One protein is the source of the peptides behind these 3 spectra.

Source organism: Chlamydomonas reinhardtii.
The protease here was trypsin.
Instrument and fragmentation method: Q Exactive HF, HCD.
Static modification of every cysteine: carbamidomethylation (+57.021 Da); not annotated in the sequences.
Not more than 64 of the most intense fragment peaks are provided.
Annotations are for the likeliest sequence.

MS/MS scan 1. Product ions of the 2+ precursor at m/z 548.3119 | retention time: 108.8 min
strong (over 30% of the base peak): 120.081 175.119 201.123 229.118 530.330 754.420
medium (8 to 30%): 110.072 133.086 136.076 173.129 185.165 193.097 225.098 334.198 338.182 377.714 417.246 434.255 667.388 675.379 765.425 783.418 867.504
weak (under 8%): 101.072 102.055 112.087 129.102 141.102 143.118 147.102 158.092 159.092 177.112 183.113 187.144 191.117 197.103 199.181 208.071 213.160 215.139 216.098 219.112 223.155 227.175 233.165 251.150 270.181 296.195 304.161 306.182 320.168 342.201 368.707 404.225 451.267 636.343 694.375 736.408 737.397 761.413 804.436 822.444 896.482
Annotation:
- immonium E, 102.055
- immonium H, 110.072
- immonium R-NH3, 112.087
- y1-NH3, 158.092
- y1, 175.119
- internal SH-CO, 197.103
- internal LI-CO, 199.181
- a2, 201.123
- internal HL-CO, 223.155
- internal SH, 225.098
- internal LI, 227.175
- b2, 229.118
- internal HL, 251.150
- y2, 304.161
- y5²⁺, 334.198
- internal ISH, 338.182
- b3, 342.201
- y6-H2O²⁺, 368.707
- y6²⁺, 377.714
- y3, 417.246
- y7²⁺, 434.255
- internal LISH, 451.267
- y4, 530.330
- y5, 667.388
- y6-H2O, 736.408
- y6-NH3, 737.397
- y6, 754.420
- y7, 867.504
Matches:
#1 DLISHLLER, very strong

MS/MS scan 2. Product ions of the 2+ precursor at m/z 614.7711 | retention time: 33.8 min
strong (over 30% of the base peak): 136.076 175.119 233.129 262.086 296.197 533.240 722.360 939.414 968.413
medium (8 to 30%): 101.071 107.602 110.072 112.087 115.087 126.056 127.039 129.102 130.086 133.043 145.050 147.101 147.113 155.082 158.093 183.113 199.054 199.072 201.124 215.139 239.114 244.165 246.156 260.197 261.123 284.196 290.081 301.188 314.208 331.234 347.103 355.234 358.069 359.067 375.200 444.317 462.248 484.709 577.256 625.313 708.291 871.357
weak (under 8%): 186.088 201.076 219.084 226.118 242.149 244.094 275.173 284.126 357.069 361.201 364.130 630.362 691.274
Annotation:
- immonium R-NH3, 112.087
- immonium Y, 136.076
- y1-NH3, 158.093
- y1, 175.119
- a2, 233.129
- y2, 246.156
- b2, 261.123
- y3, 375.200
- y8²⁺, 484.709
- y9²⁺, 533.240
- y5, 577.256
- y6-NH3, 691.274
- y6, 708.291
- y7, 871.357
- y8, 968.413
Matches:
#1 YPPYMSDEAR, very strong

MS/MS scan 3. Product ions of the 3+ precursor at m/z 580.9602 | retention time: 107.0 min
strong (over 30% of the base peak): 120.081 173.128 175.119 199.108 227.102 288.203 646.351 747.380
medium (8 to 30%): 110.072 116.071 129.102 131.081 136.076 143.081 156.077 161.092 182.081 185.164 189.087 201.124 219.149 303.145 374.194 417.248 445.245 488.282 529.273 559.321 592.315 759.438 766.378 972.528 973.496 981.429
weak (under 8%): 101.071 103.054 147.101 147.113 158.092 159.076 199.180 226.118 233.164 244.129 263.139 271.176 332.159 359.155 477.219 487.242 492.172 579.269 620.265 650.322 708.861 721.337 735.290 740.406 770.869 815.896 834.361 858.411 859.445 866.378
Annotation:
- immonium H, 110.072
- y1-NH3, 158.092
- a2, 173.128
- y1, 175.119
- b2, 201.124
- y2-NH3, 271.176
- y2, 288.203
- y3, 417.248
- y12²⁺, 721.337
- y13²⁺, 770.869
- y7, 859.445
- y8, 972.528
Matches:
#1 SIVCDGHLDEVVELR, very strong

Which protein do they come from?
cGMP-dependent protein kinase (CHLRE_12g493250v5, A8JDQ7).

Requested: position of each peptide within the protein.
SIVCDGHLDEVVELR (342-356), YPPYMSDEAR (620-629), DLISHLLER (630-638).

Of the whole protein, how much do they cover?
The covered part amounts to 34 of 720 residues (5%).